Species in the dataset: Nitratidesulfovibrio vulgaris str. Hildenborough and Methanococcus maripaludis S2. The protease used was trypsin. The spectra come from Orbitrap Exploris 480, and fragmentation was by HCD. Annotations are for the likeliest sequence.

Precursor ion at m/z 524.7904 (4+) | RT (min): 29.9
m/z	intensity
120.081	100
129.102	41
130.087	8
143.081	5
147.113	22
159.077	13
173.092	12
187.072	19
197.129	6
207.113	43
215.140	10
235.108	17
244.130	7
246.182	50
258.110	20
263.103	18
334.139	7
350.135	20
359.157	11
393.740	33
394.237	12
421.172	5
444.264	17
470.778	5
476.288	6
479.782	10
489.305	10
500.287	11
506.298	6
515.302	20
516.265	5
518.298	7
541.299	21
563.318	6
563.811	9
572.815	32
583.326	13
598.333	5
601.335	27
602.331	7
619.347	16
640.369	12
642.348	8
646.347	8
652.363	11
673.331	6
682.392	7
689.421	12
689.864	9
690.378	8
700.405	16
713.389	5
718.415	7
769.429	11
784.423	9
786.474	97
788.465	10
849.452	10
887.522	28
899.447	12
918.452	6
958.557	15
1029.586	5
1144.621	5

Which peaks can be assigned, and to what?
[(120.081, "F immonium"), (129.102, "y1-18"), (130.087, "y1-17"), (143.081, "internal-AA"), (147.113, "y1"), (159.077, "internal-DA-28"), (173.092, "internal-AT"), (187.072, "internal-DA"), (207.113, "internal-SF-28"), (215.140, "a2"), (235.108, "internal-SF"), (244.130, "internal-KD"), (246.182, "y2"), (258.110, "internal-DAA"), (263.103, "internal-FD"), (334.139, "internal-FDA"), (350.135, "internal-SFD"), (359.157, "internal-DAAT"), (393.740, "y7^2"), (421.172, "internal-SFDA"), (444.264, "y8^2"), (470.778, "y9-18^2"), (476.288, "internal-KFTV"), (479.782, "y9^2"), (489.305, "y4"), (500.287, "b4-18"), (506.298, "y10-18^2"), (515.302, "y10^2"), (518.298, "b4"), (541.299, "internal-PSIKD"), (563.811, "y11-18^2"), (572.815, "y11^2"), (601.335, "b5-18"), (619.347, "b5"), (640.369, "internal-PSIKDV"), (646.347, "y12^2"), (689.421, "y6"), (689.864, "y13^2"), (700.405, "b6-18"), (718.415, "b6"), (786.474, "y7"), (887.522, "y8"), (958.557, "y9"), (1029.586, "y10"), (1144.621, "y11")]

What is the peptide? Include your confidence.
EIKFTVSFDAATPSIKDVK (near certain)

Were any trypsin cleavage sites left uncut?
The chain stayed uncut after K3 and K16, which makes 2.

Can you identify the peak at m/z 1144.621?
m/z 1144.621 is identified as y11, representing the last 11 residues (DAATPSIKDVK), charge 1+.

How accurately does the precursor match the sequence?
The calculated m/z is 524.7873, so the error is +5.9 ppm.

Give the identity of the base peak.
The identity of the m/z 120.081 peak is F immonium: the immonium ion of phenylalanine.